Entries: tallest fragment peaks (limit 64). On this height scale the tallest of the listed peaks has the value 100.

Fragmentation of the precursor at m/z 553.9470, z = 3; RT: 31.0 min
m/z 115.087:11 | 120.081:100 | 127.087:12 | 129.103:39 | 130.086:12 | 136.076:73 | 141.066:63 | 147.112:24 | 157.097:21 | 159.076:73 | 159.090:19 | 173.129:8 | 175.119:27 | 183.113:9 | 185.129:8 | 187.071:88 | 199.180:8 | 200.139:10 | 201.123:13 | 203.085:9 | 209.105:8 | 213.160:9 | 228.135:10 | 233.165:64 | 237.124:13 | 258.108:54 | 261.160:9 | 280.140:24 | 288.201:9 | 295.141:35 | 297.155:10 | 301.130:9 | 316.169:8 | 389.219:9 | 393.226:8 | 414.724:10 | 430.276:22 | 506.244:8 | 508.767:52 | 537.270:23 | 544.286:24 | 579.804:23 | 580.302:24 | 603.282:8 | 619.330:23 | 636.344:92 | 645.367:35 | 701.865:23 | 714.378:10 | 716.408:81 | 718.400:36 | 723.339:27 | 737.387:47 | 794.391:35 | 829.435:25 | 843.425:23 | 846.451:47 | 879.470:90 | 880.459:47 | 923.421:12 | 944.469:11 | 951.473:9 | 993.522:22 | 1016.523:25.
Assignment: ADAMLAAHYASQAALR, probability 99%
Mods: none; Elemental formula: C71H114N22O22S; Error: -0.4 ppm; Explained intensity: 51%; Bonds covered: 12 of 15; Residues the ladder does not order: A1-D2, S11-Q12
Peak annotations: 175.119 = y1, 288.201 = y2, 430.276 = y4, 645.367 = y6, 716.408 = y7, 879.470 = y8, 1016.523 = y9, 508.767 = y9 2+, 544.286 = y10 2+, 579.804 = y11 2+, 636.344 = y12 2+, 701.865 = y13 2+, 737.387 = y14 2+, 187.071 = b2, 258.108 = b3, 159.076 = a2, 185.129 = LA internal, 203.085 = AM internal, 209.105 = AH internal, 280.140 = AAH internal, 301.130 = HY internal, 316.169 = AML internal, 393.226 = LAAH internal, 136.076 = imm. Y, 580.302 = y11 2+ 13C

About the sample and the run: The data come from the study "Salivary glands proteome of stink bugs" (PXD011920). The sample: material: salivary glands (mature females); extract: soluble protein, trypsin digest. Cleavage enzyme: trypsin. The spectra were recorded on Q Exactive Plus.